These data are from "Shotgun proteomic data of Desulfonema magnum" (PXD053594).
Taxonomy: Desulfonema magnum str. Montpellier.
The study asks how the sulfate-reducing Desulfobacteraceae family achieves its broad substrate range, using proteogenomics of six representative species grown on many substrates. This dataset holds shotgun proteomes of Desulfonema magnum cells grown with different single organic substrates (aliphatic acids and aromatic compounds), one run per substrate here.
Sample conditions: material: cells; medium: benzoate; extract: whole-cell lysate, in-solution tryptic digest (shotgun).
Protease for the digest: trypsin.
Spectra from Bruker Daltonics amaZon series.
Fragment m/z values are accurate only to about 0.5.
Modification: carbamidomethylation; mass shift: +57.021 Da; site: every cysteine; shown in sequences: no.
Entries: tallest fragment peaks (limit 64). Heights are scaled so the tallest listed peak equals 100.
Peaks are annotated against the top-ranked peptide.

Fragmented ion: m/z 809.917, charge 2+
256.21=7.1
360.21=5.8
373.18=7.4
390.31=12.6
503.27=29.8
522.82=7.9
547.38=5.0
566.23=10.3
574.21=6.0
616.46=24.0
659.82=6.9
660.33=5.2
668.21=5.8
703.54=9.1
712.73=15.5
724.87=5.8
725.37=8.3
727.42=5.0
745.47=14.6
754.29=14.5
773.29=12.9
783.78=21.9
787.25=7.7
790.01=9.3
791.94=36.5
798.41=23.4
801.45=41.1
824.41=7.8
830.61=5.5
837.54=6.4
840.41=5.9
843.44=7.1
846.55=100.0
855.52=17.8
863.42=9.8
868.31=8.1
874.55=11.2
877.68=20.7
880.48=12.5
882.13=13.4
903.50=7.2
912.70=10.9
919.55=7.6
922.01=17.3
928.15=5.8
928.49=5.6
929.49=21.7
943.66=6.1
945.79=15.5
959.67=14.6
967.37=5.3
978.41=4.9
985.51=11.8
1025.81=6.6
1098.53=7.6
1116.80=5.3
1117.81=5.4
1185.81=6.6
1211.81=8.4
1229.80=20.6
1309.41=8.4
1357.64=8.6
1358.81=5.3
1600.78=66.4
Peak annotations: y3-NH3 (373.18); y3 (390.31); y4 (503.27); b6 (547.38); y5 (616.46); b7 (660.33); y13 2+ (724.87); y6-H2O (727.42); y6 (745.47); y7 (846.55); b9 (874.55); y8 (959.67); b10-H2O (985.51); b11-H2O (1098.53); b11 (1116.80); b12-H2O (1211.81); b12 (1229.80)
Ranked matches:
* VASSSDLITELLQDK	secure
Mods: none
Chemical formula: C69H119N17O27
Monoisotopic mass: 1617.8461 Da
Intensity explained: 33%
Bond coverage: 8 of 14
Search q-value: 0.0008
Observed mass: 1617.819 Da
Residues the ladder does not order: V1-A2, S3-D6, Q13-K15